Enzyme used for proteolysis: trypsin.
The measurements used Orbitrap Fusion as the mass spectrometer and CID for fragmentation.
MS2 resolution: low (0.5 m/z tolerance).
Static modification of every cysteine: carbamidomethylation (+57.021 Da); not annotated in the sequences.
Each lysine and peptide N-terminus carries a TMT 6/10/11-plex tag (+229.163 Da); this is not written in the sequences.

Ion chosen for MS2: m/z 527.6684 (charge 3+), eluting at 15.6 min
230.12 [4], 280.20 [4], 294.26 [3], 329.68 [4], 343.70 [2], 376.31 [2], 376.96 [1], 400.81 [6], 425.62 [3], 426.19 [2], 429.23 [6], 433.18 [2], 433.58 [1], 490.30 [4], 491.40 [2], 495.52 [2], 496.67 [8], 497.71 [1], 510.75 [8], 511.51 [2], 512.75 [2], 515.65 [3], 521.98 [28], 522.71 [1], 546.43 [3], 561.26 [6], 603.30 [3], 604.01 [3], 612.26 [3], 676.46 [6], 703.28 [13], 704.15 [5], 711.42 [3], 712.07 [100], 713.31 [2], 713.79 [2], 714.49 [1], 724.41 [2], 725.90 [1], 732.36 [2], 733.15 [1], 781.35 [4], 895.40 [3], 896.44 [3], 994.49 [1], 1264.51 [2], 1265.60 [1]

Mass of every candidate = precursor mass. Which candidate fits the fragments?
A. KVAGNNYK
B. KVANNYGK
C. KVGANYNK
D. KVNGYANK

KVNGYANK, labeled D. Matched b and y ion counts: 8 for A, 8 for B, 9 for C and 15 for D.

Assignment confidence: near certain
Matched peaks:
mz,ion
376.31,y1
490.30,y2
561.26,y3
724.41,y4
781.35,y5
895.40,y6
994.49,y7
294.26,b1^2
400.81,b3^2
429.23,b4^2
510.75,b5^2
546.43,b6^2
603.30,b7^2
521.98,parent-18^3